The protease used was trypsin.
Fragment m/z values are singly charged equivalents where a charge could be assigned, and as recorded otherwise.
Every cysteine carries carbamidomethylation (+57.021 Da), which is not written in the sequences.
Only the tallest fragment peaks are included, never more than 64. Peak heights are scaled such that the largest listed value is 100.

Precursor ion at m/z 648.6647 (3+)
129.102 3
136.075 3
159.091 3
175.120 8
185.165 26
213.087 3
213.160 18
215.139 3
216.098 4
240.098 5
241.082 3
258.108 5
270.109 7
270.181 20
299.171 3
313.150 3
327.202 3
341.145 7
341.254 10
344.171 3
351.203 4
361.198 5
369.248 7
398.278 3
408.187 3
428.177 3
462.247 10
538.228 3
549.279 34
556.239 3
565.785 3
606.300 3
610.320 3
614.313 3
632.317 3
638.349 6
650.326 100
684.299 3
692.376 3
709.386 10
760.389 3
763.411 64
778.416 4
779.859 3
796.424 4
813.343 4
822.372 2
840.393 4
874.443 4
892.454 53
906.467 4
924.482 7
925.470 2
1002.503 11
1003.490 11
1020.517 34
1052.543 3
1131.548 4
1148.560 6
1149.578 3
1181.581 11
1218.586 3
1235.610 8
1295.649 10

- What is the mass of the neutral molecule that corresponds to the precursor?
  The m/z less the proton mass (1.00728), all multiplied by 3, is 1942.972 Da.

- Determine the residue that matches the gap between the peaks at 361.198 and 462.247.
  Here the gap is 101.049, a match for threonine (T) with its residue mass of 101.048.

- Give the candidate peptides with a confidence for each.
  VLGVGPDASQQEITSTWR - high, 99%

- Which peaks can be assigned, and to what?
  - y1, 175.120
- y2, 361.198
- y3, 462.247
- y4, 549.279
- y5, 650.326
- y6, 763.411
- y7, 892.454
- y8, 1020.517
- y9, 1148.560
- y10, 1235.610
- b2, 213.160
- b3, 270.181
- b4, 369.248
- b7, 638.349
- b8, 709.386
- b9, 796.424
- b10, 924.482
- b11, 1052.543
- b12, 1181.581
- y2-NH3, 344.171
- y5-H2O, 632.317
- y7-H2O, 874.443
- y8-H2O, 1002.503
- y8-NH3, 1003.490
- y9-NH3, 1131.548
- y9-H2O 2+, 565.785
- y10-NH3, 1218.586
- y14-NH3 2+, 779.859
- b9-H2O, 778.416
- b10-H2O, 906.467
- a2, 185.165
- a4, 341.254
- PD internal, 213.087
- IT internal, 215.139
- SQ internal, 216.098
- QE-H2O internal, 240.098
- QE internal, 258.108
- GPD internal, 270.109
- LGVG internal, 327.202
- GPDA internal, 341.145
- imm. W, 159.091

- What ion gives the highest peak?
  Identity of m/z 650.326: y5 - the last 5 residues (TSTWR), charge 1+.